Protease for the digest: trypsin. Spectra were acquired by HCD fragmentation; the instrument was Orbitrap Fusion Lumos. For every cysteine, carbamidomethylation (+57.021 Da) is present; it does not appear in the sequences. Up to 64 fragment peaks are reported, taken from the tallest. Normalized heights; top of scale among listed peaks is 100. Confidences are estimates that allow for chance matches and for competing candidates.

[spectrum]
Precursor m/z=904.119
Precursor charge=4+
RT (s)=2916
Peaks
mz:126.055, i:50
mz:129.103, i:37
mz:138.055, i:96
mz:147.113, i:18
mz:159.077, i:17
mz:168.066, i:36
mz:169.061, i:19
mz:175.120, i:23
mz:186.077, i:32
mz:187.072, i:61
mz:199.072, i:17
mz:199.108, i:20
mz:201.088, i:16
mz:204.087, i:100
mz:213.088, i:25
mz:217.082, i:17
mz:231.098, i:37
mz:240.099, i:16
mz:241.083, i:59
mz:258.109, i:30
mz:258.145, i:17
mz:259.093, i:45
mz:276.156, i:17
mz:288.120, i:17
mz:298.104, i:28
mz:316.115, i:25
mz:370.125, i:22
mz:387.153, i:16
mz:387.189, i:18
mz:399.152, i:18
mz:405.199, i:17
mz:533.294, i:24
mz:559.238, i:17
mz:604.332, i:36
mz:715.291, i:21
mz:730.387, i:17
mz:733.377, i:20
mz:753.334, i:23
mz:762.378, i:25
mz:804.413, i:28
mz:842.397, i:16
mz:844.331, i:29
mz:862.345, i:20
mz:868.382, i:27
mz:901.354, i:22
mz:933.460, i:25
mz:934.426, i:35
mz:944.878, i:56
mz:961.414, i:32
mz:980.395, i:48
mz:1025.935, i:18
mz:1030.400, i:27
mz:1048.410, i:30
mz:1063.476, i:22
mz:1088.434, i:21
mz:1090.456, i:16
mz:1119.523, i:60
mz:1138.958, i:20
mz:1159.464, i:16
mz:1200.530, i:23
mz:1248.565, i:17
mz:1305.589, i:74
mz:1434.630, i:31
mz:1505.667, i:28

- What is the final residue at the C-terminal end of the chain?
  K = lysine.

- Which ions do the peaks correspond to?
  * 147.113 = y1
* 276.156 = y2
* 405.199 = y3
* 533.294 = y4
* 604.332 = y5
* 733.377 = y6
* 804.413 = y7
* 933.460 = y8
* 1119.523 = y10
* 1248.565 = y11
* 1305.589 = y12
* 1434.630 = y13
* 1505.667 = y14
* 753.334 = y14++
* 868.382 = y16++
* 961.414 = y18++
* 1025.935 = y19++
* 1090.456 = y20++
* 187.072 = b2
* 862.345 = b8
* 1048.410 = b10
* 129.103 = y1-H2O
* 258.145 = y2-H2O
* 387.189 = y3-H2O
* 169.061 = b2-H2O
* 715.291 = b7-H2O
* 844.331 = b8-H2O
* 901.354 = b9-H2O
* 1030.400 = b10-H2O
* 159.077 = a2
* 199.072 = int. SE-H2O
* 201.088 = int. EA
* 213.088 = int. ET-H2O
* 217.082 = int. SE
* 231.098 = int. ET
* 240.099 = int. EQ-H2O
* 241.083 = int. EE-H2O
* 258.109 = int. EQ
* 259.093 = int. EE
* 288.120 = int. GET
* 298.104 = int. EGE-H2O
* 316.115 = int. EGE
* 387.153 = int. EQE

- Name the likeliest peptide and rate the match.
  EGSSEKDEGEQEEEEGETEAEGEGEEAEAKEEK
Est. probability: 99%

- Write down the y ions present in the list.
  y1, y2, y3, y4, y5, y6, y7, y8, y10, y11, y12, y13, y14, y16, y18, y19 and y20.